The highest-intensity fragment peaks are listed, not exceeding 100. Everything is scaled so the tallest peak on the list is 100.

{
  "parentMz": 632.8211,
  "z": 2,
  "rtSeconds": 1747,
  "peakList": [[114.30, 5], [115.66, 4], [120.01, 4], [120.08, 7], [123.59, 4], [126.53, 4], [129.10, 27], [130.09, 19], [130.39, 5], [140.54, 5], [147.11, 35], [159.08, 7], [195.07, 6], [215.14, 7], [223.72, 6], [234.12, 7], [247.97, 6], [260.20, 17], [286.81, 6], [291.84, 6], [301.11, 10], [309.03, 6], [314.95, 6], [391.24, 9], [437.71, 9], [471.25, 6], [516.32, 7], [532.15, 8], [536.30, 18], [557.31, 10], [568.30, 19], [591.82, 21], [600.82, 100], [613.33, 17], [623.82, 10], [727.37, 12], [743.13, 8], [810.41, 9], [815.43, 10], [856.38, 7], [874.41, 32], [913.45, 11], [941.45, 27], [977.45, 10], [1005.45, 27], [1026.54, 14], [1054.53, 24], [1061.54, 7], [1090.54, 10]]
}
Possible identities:
1) EIRVDGGM[+15.9949]MLK (0.99)
PTMs: oxidation on M8
Monoisotopic mass: 1263.6315 Da
Error: -3.1 ppm
Bond coverage: 6 of 10
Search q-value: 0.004
Protein match: Large ribosomal subunit protein uL22 (rplV, A5FMZ5)
Position in protein: 93-103
Order not fixed by the main ion series: I2-D5
Fragment matches:
* 147.11 = y_1
* 260.20 = y_2
* 391.24 = y_3
* 568.30 = y_10²⁺
* 613.33 = b_5
* 727.37 = b_7
* 874.41 = b_8
* 437.71 = b_8²⁺
* 1005.45 = b_9
* 129.10 = y_1-H2O
* 130.09 = y_1-NH3
* 536.30 = y_10-CH4SO²⁺
* 810.41 = b_8-CH4SO
* 941.45 = b_9-CH4SO
* 1054.53 = b_10-CH4SO
* 215.14 = a_2
* 977.45 = a_9
* 600.82 = p-CH4SO²⁺
* 623.82 = p-H2O²⁺

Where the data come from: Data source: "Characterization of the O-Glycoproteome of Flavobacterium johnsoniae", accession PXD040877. The sample was sourced from Flavobacterium johnsoniae UW101. Digest: trypsin. Instrument for these spectra: Orbitrap Fusion Lumos.